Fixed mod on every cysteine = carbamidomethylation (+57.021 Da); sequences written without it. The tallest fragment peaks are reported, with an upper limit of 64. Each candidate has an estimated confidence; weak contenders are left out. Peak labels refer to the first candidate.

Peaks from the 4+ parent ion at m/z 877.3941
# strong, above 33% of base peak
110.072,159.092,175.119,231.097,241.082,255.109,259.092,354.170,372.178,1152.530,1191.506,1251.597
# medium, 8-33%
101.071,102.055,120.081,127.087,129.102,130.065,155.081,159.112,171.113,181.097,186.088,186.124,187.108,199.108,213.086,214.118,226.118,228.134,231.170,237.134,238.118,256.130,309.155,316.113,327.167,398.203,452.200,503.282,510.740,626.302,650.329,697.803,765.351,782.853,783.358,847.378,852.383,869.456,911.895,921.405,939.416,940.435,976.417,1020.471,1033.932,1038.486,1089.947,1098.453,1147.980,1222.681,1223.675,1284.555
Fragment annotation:
y1	175.119
y5+++	238.118
y10++	697.803
y12++	782.853
y13++	847.378
y14++	911.895
y15++	976.417
y16++	1033.932
y17++	1098.453
y18++	1147.980
y19++	1191.506
y20++	1284.555
b2	259.092
b3	372.178
y17-NH3++	1089.947
b2-H2O	241.082
b3-H2O	354.170
a1	102.055
a2	231.097
internal-GP-CO	127.087
internal-GP	155.081
internal-SV-CO	159.112
internal-LG	171.113
internal-PT-H2O	181.097
internal-SV	187.108
internal-PT	199.108
internal-VH	237.134
internal-GPT	256.130
internal-GPTA	327.167
internal-PTAQ	398.203
imm Q	101.071
imm H	110.072
imm W	159.092
y12++ isotope	783.358
Plausible peptides:
#1 EELLGPTAQWSVEDEEEAVHEQCQHERDR, probability 0.99
PTMs: only the fixed ones | Formula: C145H220N44O56S | Calculated mass: 3505.5441 Da | Cleavages seen: 14 of 28 | From protein: Lymphocyte-specific protein 1 (LSP1, P33241) | Residues: 14-42 | Taxon: Homo sapiens | Order not shown by the fragments: L4-Q9, A18-V19, H20-Q24, H25-D28

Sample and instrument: Taxon: Homo sapiens. The sample: material: peripheral blood mononuclear cells; treatment: inflammatory stimulation plus dexamethasone; extract: nuclear proteins; method: Q Exactive LC-MS/MS. Digested with trypsin. Ion dissociation was performed by HCD.